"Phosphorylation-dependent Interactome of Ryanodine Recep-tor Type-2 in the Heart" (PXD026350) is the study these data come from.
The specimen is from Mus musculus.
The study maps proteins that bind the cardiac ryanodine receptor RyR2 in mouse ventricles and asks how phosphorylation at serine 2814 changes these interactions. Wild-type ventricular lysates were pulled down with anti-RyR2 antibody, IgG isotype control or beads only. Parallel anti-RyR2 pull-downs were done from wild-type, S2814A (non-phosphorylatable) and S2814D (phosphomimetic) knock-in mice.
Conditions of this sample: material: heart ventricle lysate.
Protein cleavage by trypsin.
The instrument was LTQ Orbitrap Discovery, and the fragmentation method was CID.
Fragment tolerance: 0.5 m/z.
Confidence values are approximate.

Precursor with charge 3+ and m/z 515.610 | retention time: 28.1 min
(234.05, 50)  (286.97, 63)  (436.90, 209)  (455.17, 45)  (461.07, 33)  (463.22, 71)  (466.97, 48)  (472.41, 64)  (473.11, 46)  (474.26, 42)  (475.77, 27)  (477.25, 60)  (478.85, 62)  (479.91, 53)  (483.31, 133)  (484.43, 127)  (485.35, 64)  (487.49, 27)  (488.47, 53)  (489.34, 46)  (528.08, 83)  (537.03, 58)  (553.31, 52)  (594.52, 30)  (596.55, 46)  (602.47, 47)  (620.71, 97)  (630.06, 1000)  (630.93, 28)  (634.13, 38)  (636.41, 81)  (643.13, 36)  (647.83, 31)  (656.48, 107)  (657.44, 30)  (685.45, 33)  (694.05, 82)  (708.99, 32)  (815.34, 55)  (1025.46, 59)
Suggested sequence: (+57.02)-TQWEKPQVKESK
Posterior probability: 85%
Modifications: carbamidomethylation on the N-terminus
Formula: C68H109N19O22
Share of listed intensity explained: 49%
Backbone bonds with an ion: 5 of 11
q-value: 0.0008
Neutral mass: 1543.808 Da
Stretches of unproven order: W3-E4, P6-E10, S11-K12
Peak labels: y2 at 234.05, b2 at 286.97, b3-H2O at 455.17, y8(2+) at 472.41, b8(2+) or y9-H2O(2+) at 528.08, y10-H2O(2+) at 620.71, y10(2+) at 630.06, b10(2+) at 656.48, y11(2+) at 694.05, y7 at 815.34